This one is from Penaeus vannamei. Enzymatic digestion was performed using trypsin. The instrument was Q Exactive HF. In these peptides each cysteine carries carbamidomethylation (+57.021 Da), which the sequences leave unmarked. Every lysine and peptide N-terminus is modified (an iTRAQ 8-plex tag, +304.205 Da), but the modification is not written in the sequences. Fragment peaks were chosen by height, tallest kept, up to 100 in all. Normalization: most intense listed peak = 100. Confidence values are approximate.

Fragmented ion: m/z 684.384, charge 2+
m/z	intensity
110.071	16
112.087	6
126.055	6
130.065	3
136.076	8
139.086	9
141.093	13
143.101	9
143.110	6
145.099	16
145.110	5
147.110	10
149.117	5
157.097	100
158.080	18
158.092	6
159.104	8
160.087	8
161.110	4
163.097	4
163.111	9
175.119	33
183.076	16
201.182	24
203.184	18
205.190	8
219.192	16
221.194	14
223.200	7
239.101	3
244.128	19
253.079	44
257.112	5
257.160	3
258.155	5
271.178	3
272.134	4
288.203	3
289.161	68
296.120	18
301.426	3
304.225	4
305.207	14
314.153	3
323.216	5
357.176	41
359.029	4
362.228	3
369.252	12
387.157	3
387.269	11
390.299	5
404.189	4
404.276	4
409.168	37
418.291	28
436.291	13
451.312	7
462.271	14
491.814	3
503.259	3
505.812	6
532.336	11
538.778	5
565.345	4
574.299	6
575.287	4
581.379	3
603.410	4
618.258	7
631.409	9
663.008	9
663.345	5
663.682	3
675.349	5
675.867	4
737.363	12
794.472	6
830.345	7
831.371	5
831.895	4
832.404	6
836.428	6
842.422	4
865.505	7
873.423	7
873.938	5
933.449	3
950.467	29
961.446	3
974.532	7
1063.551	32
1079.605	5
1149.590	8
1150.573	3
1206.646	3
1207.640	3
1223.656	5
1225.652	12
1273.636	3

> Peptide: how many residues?
A total of 10 residues.

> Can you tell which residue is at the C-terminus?
Arginine, R.

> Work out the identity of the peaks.
y1 (175.119) | y3 (289.161) | y4 (404.189) | y5 (503.259) | y6 (574.299) | y7 (737.363) | y8 (836.428) | y9 (950.467) | b1 (418.291) | b2 (532.336) | b3 (631.409) | b4 (794.472) | b5 (865.505) | b7 (1079.605) | y1-NH3 (158.092) | y3-NH3 (272.134) | y4-NH3 (387.157) | y9-NH3 (933.449) | a1 (390.299) | a3 (603.410) | prec-NH3²⁺ (675.867) | Imm-R-NH3 (112.087) | Imm-Y (136.076)

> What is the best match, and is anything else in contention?
1. INVYAVDGGR (confident)

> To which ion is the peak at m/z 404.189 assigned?
m/z 404.189 corresponds to y4, i.e. the last 4 residues (DGGR), charge 1+.

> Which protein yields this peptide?
Putative WD repeat-containing protein 61 (C7M84_010017, A0A423T607), residues 170 to 179 (not unique: other genes encoding it, 1).

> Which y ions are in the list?
y1, y3, y4, y5, y6, y7, y8 and y9.

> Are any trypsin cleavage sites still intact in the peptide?
No, none.